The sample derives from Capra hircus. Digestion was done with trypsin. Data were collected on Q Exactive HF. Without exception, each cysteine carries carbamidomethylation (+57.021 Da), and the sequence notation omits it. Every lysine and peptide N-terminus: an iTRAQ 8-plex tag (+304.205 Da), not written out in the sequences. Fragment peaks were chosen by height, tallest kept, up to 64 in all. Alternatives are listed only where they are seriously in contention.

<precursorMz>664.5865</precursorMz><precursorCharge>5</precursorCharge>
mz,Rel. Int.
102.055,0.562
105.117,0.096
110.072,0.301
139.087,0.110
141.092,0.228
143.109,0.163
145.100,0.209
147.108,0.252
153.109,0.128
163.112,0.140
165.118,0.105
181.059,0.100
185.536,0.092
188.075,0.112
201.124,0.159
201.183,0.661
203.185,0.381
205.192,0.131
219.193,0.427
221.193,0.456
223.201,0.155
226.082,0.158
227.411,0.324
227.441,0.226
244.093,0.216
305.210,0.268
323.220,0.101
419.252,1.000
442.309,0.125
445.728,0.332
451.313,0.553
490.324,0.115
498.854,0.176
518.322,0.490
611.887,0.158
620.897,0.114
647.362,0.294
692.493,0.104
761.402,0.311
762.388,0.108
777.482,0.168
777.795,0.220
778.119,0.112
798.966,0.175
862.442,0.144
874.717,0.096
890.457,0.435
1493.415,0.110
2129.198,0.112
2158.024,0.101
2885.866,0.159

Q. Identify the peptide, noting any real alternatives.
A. NVENEVSTLKDQLEDLKK, secure

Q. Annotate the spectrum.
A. 102.055 imm(E), 305.210 intact tag, 419.252 b1, 442.309 y2++, 451.313 y1, 490.324 a2, 498.854 y3++, 518.322 b2, 611.887 y5-H2O++, 620.897 y5++, 647.362 b3, 761.402 b4, 777.482 y12+++, 798.966 y8++, 890.457 b5

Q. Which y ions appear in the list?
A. y1, y2, y3, y5, y8 and y12.

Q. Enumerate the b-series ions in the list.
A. b1, b2, b3, b4 and b5.

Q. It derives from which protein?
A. Rho-associated protein kinase (ROCK1, A0A452EUH9), residues 511 to 528.

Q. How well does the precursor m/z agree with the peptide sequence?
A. Calculated m/z: 664.5896; error: -4.7 ppm.